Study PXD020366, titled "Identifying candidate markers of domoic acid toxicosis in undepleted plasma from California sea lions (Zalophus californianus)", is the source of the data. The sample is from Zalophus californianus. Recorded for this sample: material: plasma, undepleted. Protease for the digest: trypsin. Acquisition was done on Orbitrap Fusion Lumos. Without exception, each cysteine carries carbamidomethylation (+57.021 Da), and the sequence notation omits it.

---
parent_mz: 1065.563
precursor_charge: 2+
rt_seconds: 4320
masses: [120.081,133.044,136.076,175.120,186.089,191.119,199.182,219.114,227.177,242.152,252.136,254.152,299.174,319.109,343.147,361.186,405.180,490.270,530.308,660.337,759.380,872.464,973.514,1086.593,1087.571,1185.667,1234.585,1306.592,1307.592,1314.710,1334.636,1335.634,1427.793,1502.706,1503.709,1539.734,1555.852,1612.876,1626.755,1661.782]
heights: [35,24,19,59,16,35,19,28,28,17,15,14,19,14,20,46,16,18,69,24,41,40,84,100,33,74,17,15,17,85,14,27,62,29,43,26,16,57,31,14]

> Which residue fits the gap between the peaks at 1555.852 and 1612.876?
The peaks are 57.024 apart, matching glycine (G) with residue mass 57.021.

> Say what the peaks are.
y1	175.120
y4	530.308
y6	759.380
y7	872.464
y8	973.514
y9	1086.593
y10	1185.667
y11	1314.710
y12	1427.793
y13	1555.852
y14	1612.876
b2	219.114
b4	405.180
a2	191.119
internal GQ	186.089
internal QL	242.152
internal LGQ	299.174
imm F	120.081

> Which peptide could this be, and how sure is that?
AFEGLGQLEVLTLNDNQIR
Confidence in the match: almost certain, 99%
Alternative assignments: none in contention

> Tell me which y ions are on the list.
y1, y4, y6, y7, y8, y9, y10, y11, y12, y13 and y14.